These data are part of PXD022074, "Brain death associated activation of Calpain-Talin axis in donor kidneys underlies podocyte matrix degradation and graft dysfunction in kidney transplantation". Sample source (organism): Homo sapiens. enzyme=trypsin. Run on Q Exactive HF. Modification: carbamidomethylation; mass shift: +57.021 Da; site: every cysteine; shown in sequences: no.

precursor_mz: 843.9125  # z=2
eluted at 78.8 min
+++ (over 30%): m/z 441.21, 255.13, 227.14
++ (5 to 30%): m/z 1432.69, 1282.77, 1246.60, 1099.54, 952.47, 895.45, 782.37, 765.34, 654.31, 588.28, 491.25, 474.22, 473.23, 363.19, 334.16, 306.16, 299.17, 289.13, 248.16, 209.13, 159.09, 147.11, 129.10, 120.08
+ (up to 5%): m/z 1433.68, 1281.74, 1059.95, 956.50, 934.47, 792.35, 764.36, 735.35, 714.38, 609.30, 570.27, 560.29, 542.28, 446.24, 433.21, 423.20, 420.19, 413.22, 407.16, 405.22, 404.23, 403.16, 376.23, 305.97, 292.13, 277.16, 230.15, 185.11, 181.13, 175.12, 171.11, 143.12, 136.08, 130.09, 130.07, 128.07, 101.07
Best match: [Delta:H(2)C(2)]-EVWFFGLQYQDTK, probability 90%
Modifications: an acetaldehyde adduct on the N-terminus | Error: +0.9 ppm | Cleavages seen: 11 of 12 | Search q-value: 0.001 | Taxon: Homo sapiens | Measured neutral mass: 1685.810 Da
Marked peaks:
ion	m/z
imm Q	101.07
imm F	120.08
a_1	128.07
y_1-H2O	129.10
y_1-NH3	130.09
imm Y	136.08
int. GL-CO	143.12
y_1	147.11
imm W	159.09
int. GL	171.11
a_2	227.14
y_2-H2O	230.15
y_2	248.16
b_2	255.13
int. QY	292.13
int. GLQ	299.17
int. WF-CO	306.16
int. WF	334.16
y_3	363.19
int. YQD	407.16
a_3	413.22
b_3-H2O	423.20
b_3	441.21
int. FGLQ	446.24
y_4-H2O	473.23
y_4-NH3	474.22
y_4	491.25
a_4	560.29
b_4-H2O	570.27
b_4	588.28
y_5	654.31
b_5	735.35
y_6-H2O	764.36
y_6-NH3	765.34
y_6	782.37
y_7	895.45
y_8-H2O	934.47
y_8	952.47
y_9	1099.54
y_10	1246.60
y_11	1432.69